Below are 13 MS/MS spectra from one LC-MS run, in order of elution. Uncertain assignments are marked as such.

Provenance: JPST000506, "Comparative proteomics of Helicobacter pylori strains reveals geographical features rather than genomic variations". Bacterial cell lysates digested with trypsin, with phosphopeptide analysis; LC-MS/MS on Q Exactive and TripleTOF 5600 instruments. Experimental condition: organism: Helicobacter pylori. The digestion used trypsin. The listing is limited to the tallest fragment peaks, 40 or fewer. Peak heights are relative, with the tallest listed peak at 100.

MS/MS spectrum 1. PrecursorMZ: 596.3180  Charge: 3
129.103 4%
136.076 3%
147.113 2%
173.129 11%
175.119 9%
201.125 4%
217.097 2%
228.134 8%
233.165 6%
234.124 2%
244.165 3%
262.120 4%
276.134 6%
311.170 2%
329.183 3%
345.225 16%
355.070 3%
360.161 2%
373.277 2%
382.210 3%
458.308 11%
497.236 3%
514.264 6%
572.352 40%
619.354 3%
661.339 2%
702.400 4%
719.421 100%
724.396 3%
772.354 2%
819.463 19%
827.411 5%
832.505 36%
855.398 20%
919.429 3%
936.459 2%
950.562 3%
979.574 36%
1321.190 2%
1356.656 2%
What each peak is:
| m/z | ion |
|---|---|
| 175.12 | y_1 +R |
| 345.23 | y_3 +GL |
| 458.31 | y_4 +L |
| 572.35 | y_5 +N |
| 719.42 | y_6 +F |
| 832.51 | y_7 +L |
| 979.57 | y_8 +F |
| 228.13 | b_2 +IN |
| 329.18 | b_3 +T |
| 702.40 | y_6-NH3 |
| 311.17 | b_3-H2O |
| 234.12 | int FN-CO |
| 262.12 | int FN |
| 276.13 | int FQ |
Ranked matches:
- INTSN[+0.9840]FQFLFNLGLR at M+2 80%
- INTSNFQ[+0.9840]FLFNLGLR at M+2 10%

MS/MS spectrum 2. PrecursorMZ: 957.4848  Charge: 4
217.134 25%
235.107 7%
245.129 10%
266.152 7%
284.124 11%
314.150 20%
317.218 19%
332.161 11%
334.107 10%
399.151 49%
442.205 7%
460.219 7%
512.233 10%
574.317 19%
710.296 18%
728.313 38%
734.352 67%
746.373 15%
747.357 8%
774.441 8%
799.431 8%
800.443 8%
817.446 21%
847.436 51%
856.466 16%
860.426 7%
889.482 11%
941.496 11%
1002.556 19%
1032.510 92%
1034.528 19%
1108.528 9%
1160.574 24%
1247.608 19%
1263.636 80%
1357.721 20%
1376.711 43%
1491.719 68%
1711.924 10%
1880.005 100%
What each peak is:
| m/z | ion |
|---|---|
| 317.22 | y_3 +GIK |
| 574.32 | y_6 +GAE |
| 734.35 | y_7 +C[+57.0215] |
| 847.44 | y_8 +I |
| 1032.51 | y_10 +GQ |
| 1160.57 | y_11 +Q |
| 1247.61 | y_12 +S |
| 1491.72 | y_14 +PF |
| 746.37 | y_14^2 |
| 860.43 | y_16^2 +DL |
| 941.50 | b_8-H2O |
| 314.15 | int PFS-H2O |
| 332.16 | int PFS |
| 334.11 | int SMD |
| 460.22 | int PFSQ |
Ranked matches:
- RFNEQVGKLPSVSFSVISMDLPFSQGQIC[+57.0215]GAEGIK at M+1 85%
- HFNEQTGKLPSVSFSVISM[+15.9949]DLPFSQGQIC[+57.0215]GAEGIK at M+2 5%
Another sequence also explains some of the peaks.
PTMs: carbamidomethylation on C29
Calculated monoisotopic mass: 3824.9230 Da

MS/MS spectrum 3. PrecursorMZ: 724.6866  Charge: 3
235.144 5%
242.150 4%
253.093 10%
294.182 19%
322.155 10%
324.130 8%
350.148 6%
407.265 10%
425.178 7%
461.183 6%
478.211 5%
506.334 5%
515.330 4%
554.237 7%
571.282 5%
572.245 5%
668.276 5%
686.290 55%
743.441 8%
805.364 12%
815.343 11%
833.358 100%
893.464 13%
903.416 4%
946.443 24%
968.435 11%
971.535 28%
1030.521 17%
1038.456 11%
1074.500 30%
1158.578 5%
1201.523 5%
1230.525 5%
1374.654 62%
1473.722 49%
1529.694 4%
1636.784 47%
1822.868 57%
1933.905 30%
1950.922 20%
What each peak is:
| m/z | ion |
|---|---|
| 515.33 | y_4 |
| 743.44 | y_6 +DI |
| 971.54 | y_8 +PM |
| 1038.46 | b_8 |
| 1201.52 | b_9 +Y |
Ranked matches:
- EN[+0.9840]HLEWVEYPMDILLNR 25%
- EN[+0.9840]HLEWVEYPMDILINR 25%
Mass alone cannot separate the I and L versions.

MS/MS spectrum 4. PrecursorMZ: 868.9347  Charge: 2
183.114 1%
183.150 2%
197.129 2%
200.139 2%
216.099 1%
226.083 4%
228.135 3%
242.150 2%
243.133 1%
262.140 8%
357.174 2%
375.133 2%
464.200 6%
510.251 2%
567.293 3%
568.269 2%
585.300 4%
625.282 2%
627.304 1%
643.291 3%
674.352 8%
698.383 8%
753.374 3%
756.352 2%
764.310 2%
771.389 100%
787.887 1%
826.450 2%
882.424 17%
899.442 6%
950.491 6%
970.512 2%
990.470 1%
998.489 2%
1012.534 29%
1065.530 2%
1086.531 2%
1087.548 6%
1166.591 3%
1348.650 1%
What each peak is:
| m/z | ion |
|---|---|
| 262.14 | y_2 +DK |
| 464.20 | y_4 +SD |
| 771.39 | y_7 +PPI |
| 899.44 | y_8 +Q |
| 1012.53 | y_9 +I |
| 753.37 | y_7-H2O |
| 882.42 | y_8-NH3 |
| 200.14 | int NI-CO |
| 228.14 | int NI |
| 242.15 | int IQ |
| 375.13 | int MEN |
| 625.28 | int PPISDD |
Ranked matches:
- SFMENIIQPPISDDK at M+3 80%

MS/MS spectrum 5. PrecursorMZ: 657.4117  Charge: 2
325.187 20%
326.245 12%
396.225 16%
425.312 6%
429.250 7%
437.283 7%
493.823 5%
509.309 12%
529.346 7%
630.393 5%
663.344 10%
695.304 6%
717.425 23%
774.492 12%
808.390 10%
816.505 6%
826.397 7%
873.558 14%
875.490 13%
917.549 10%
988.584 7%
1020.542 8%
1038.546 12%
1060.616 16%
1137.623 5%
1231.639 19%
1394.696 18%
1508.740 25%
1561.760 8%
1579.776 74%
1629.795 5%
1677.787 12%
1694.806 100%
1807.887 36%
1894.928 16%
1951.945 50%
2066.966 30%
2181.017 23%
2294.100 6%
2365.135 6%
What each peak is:
| m/z | ion |
|---|---|
| 529.35 | y_5 |
| 630.39 | y_6 +T |
| 717.43 | y_7 +S |
| 816.51 | y_8 +V |
| 917.55 | y_9 +T |
| 988.58 | y_10 +A |
| 326.25 | b_3 +IVL |
Ranked matches:
- IVLATVSTAVIAR 90%
PTMs: none
Calculated monoisotopic mass: 1312.8078 Da
Mass error: +0.8 ppm
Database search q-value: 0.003

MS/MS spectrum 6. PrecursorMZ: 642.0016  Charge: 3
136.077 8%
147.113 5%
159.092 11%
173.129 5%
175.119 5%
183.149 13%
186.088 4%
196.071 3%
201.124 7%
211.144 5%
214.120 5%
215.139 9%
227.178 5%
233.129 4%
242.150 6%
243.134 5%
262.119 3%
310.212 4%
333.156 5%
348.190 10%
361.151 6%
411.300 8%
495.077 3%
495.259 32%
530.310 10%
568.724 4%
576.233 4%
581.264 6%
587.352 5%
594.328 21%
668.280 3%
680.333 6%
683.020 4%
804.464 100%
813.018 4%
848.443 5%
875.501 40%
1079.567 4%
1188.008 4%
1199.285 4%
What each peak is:
| m/z | ion |
|---|---|
| 147.11 | y_1 +K |
| 348.19 | y_3 +NS |
| 495.26 | y_4 +F |
| 594.33 | y_5 +V |
| 804.46 | y_7 +PL |
| 875.50 | y_8 +A |
| 243.13 | b_2 +LE |
| 576.23 | b_5 +DSM |
| 215.14 | a_2 |
| 183.15 | int PL-CO |
| 211.14 | int PL |
| 214.12 | int VN |
| 262.12 | int NF |
| 310.21 | int PLV |
Ranked matches:
- LEDSMVNFLAPLVFNSK 99%
PTMs: none
Calculated monoisotopic mass: 1922.9812 Da
Mass error: +0.9 ppm
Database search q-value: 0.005
Protein's organism: Helicobacter pylori

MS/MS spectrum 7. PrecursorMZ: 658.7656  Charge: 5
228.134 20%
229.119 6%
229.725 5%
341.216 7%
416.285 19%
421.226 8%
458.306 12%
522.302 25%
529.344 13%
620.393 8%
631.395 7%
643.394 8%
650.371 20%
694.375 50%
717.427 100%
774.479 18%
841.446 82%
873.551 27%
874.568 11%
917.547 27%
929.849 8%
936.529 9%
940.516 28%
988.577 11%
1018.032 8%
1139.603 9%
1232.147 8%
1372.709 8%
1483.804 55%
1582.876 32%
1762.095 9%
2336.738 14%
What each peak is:
| m/z | ion |
|---|---|
| 416.29 | y_4 |
| 694.38 | y_6 +YD |
| 841.45 | y_7 +F |
| 421.23 | y_7^2 |
| 940.52 | y_8 +V |
| 1139.60 | y_10 +AQ |
Ranked matches:
- IAPHIPIHLSTQANVLNTLDAQVFYDLGVK at M+2 55%

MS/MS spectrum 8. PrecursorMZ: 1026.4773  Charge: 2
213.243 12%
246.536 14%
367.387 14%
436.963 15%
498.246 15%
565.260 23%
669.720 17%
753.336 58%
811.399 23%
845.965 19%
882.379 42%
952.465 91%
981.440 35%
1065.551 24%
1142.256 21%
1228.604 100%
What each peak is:
| m/z | ion |
|---|---|
| 753.34 | y_6 |
| 952.47 | y_8 +KA |
| 1065.55 | y_9 +L |
Ranked matches:
- GFEM[+15.9949]LEDFLKAC[+57.0215]FSSPR at M+2 60%

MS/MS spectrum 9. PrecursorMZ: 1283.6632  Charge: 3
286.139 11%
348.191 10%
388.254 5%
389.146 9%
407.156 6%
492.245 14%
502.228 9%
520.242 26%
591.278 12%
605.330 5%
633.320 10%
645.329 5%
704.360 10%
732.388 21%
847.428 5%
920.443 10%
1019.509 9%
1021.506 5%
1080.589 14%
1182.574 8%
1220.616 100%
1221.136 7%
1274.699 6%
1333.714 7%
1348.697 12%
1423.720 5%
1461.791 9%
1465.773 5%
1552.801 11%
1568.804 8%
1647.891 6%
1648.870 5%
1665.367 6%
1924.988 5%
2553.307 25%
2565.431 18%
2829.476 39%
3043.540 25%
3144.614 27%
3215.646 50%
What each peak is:
| m/z | ion |
|---|---|
| 388.25 | y_3 +LQK |
| 1665.37 | y_28^2 |
| 407.16 | b_4 |
| 520.24 | b_5 +I |
| 591.28 | b_6 +A |
| 1182.57 | b_11 |
| 389.15 | b_4-H2O |
| 502.23 | b_5-H2O |
| 1348.70 | b_13-H2O |
| 492.25 | a_5 |
| 1924.99 | precursor^2 |
Ranked matches:
- GDSFIATDVYLLANM[+15.9949]NLFESVLKPYLDTK[+57.0215]ELQK 10%
- GDSFIATDVYLLANM[+15.9949]NLFESVLK[+57.0215]PYLDTKELQK 10%
- GDSFIATDVYLLANM[+15.9949]NLFESVLKPYLD[+57.0215]TKELQK 5%
- GDSFIATDVYLLANM[+15.9949]NLFESVLKPYLDTKE[+57.0215]LQK 5%
The peaks do not settle the modification site.

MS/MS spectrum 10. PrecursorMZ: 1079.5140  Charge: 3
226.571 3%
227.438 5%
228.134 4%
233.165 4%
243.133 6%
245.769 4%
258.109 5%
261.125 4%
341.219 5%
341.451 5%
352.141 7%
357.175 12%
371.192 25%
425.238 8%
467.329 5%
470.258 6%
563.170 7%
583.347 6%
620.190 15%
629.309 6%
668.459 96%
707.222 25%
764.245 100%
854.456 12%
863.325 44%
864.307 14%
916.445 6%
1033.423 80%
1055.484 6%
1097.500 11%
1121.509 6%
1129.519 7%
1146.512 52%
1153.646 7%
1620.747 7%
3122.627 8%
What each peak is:
| m/z | ion |
|---|---|
| 563.17 | y_4 |
| 620.19 | y_5 +G |
| 707.22 | y_6 +S |
| 764.25 | y_7 +G |
| 863.33 | y_8 +V |
| 1033.42 | y_10 +GI |
| 1146.51 | y_11 +L |
| 258.11 | b_3 +GAE |
| 371.19 | b_4 +I |
| 470.26 | b_5 +V |
| 583.35 | b_6 +L |
| 243.13 | int EI |
Ranked matches:
- GAEIVLDGTEYMVLELEDILGIVGSGSC[+57.0215]C[+57.0215]H 90%
PTMs: carbamidomethylation on C28 and carbamidomethylation on C29
Calculated monoisotopic mass: 3235.5087 Da
Mass error: +3.5 ppm
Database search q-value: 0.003
Protein's organism: Helicobacter pylori

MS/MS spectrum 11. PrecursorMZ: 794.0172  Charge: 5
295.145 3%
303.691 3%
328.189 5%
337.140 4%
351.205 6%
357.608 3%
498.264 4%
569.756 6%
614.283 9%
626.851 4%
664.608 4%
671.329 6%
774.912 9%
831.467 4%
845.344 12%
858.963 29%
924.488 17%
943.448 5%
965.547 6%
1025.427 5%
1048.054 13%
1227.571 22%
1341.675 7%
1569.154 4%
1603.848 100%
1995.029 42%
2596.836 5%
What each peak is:
| m/z | ion |
|---|---|
| 351.21 | y_3 +FGK |
| 498.26 | y_4 +F |
| 965.55 | y_9 |
| 626.85 | y_11^2 +MR |
| 1603.85 | y_14 +GFF |
| 858.96 | y_15^2 +L |
| 924.49 | y_16^2 +M |
| 1995.03 | y_17 +F |
| 845.34 | b_7 |
| 1227.57 | b_11 |
| 614.28 | b_11^2 |
| 1025.43 | b_9-H2O |
| 569.76 | b_10-H2O^2 |
| 295.15 | int FF |
Ranked matches:
- EFTHTNDPTLALISAFLVFMLGFFMRPLGSLFFGK at M+1 90%
PTMs: none
Calculated monoisotopic mass: 3964.0460 Da
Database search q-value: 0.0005

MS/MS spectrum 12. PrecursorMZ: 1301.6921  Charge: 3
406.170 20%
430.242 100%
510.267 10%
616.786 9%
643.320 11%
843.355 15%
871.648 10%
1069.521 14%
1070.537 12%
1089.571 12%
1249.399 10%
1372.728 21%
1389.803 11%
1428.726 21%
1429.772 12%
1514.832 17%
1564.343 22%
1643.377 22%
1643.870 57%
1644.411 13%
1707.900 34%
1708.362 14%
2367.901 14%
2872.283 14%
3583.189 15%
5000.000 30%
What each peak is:
| m/z | ion |
|---|---|
| 843.36 | y_7 |
| 1069.52 | y_9 +LI |
| 1564.34 | y_28^2 |
| 1643.38 | y_30^2 +SA |
| 1643.87 | y_30^2 isotope |
Ranked matches:
- LDFLQSATGLILALFMIAHMFLVSSILISDEAMYK at M+1 60%

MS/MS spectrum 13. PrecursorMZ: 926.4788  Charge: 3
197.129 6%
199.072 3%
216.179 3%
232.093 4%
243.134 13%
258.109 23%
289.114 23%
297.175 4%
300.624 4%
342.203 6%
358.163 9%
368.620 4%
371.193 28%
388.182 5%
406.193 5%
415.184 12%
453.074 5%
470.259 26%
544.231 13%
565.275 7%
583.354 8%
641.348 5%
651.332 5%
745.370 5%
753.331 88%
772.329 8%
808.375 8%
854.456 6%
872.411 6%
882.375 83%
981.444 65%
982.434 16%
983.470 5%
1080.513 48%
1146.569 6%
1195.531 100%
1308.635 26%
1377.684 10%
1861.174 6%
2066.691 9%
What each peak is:
| m/z | ion |
|---|---|
| 406.19 | y_5 |
| 258.11 | b_3 +GAE |
| 371.19 | b_4 +I |
| 470.26 | b_5 +V |
| 854.46 | b_9 |
| 1146.57 | b_11 +EY |
| 232.09 | y_3-H2O |
| 289.11 | y_4-H2O |
| 388.18 | y_5-H2O |
Ranked matches:
- GAEIVLDGVEYMVLELEDILGIVGSGS 90%
PTMs: none
Calculated monoisotopic mass: 2776.4092 Da
Mass error: +1.9 ppm
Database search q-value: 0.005